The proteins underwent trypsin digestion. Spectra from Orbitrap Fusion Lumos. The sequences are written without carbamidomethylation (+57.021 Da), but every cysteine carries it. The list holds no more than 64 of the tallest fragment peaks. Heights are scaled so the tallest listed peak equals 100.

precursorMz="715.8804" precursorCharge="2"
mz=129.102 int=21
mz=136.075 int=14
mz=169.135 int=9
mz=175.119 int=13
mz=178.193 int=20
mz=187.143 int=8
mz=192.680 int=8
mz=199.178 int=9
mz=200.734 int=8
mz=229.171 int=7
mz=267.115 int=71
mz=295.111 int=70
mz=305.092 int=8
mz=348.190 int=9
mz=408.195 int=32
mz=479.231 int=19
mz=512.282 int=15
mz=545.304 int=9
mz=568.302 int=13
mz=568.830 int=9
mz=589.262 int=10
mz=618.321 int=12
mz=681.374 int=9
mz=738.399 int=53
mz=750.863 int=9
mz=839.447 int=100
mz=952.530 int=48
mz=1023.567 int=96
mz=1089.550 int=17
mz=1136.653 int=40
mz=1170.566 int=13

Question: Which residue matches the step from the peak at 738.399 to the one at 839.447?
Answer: The gap amounts to 101.048; the matching residue is threonine (T) at residue mass 101.048.

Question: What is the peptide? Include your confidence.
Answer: MYIALTGLQHAGR (prob. 99%)

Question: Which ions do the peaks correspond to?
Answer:
- 839.45: y8
- 1023.57: y10
- 267.12: a2
- 295.11: b2
- 738.40: y7
- 952.53: y9
- 1136.65: y11
- 408.20: b3
- 479.23: b4
- 136.08: imm Y
- 175.12: y1
- 348.19: int YIA
- 568.83: y11++
- 681.37: y6